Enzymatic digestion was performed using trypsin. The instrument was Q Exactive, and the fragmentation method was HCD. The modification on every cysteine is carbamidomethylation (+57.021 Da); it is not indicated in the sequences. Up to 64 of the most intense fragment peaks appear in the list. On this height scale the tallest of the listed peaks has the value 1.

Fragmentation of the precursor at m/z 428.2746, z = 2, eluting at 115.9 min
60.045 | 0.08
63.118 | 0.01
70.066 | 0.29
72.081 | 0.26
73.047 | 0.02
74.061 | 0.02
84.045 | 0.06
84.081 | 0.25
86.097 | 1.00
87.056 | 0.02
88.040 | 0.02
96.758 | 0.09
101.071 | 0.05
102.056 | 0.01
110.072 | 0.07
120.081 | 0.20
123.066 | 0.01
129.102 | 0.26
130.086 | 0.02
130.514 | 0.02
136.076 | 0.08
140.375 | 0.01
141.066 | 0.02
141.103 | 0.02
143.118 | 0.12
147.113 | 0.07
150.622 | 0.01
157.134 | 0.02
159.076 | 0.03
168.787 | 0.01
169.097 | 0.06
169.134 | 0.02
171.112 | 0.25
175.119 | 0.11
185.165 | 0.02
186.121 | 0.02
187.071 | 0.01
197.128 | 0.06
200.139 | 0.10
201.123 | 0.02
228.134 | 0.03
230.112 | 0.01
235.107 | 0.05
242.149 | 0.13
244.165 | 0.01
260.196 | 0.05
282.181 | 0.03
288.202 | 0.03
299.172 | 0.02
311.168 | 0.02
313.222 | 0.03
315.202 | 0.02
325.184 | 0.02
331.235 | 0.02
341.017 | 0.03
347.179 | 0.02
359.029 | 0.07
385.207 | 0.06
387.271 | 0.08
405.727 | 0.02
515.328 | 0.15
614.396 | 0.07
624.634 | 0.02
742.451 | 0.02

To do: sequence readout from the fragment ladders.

The precursor appears at m/z 428.2746 with charge 2+; its neutral mass is 854.535 Da.

y series, C-terminal residue first, counted from water plus a proton (19.018):
y1 175.119: +156.101 = R
y2 288.202: +113.083 = L/I
y3 387.271: +99.069 = V
y4 515.328: +128.057 = Q
y5 614.396: +99.068 = V
y ion 742.451: +128.055 = possibly Q, or A + G
What is left from the last y ion to MH+: 113.09 = L/I

Start at 1.007 (a proton) and follow the b series from the N-terminus:
b2 171.112: +170.105 = possibly A + V, or G + L/I
b3 242.149: +71.037 = A

Joining the ladders at b 171.112 and y 742.451: 57.01 = G

The peptide assignment is LGAVQVIR, for which the calculated mass is 854.534 Da. The masses do not tell L from I, so that choice is not read from the ladders.

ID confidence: 0.99
What each peak is: Imm-V = 72.08, Imm-Q-NH3 = 84.05, Imm-L/I = 86.10, Imm-Q = 101.07, a2 = 143.12, b2 = 171.11, y1 = 175.12, internal VQ-CO = 200.14, internal VQ = 228.13, b3 = 242.15, y2 = 288.20, internal AVQ = 299.17, y3 = 387.27, y4 = 515.33, y5 = 614.40, y7 = 742.45